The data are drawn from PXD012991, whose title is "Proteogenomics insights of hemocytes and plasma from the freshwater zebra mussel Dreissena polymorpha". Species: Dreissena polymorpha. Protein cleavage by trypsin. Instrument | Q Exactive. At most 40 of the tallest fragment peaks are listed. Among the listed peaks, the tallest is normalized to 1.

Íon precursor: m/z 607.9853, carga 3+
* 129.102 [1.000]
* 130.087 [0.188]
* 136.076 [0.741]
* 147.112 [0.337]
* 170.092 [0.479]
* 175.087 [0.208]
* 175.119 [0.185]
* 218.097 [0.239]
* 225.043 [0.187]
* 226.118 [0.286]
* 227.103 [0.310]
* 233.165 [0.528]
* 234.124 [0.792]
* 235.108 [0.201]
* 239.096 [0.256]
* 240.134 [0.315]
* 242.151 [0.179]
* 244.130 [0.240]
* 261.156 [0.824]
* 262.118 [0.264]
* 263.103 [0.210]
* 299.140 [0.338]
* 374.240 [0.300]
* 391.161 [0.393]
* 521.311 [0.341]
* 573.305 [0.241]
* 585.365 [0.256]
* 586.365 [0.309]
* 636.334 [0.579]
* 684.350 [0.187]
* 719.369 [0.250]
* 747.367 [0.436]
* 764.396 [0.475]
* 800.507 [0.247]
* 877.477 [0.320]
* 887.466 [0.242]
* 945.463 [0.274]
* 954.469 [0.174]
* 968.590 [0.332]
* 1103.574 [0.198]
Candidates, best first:
#1 NFEKLSPELQDFLNK 99%
Mods: none
Elemental formula: C83H128N20O26
Mass error: +1.8 ppm
Explained intensity: 59%
Source protein: non-specific serine/threonine protein kinase (DPMN_004239, A0A9D4MPZ4)
Residues: 429-443
Order not fixed by the main ion series: N1-F2, K4-S6, P7-E8
Annotation:
y1+: 147.11
y2+: 261.16
y3+: 374.24
y4+: 521.31
y5+: 636.33
y6+: 764.40
y7+: 877.48
y9+: 1103.57
b2+: 262.12
b3+: 391.16
b6+: 719.37
b8+: 945.46
y1-H2O+: 129.10
y1-NH3+: 130.09
y2-NH3+: 244.13
y6-NH3+: 747.37
a2+: 234.12
int PE: 227.10
int DF-CO: 235.11
int LQ: 242.15
int DF: 263.10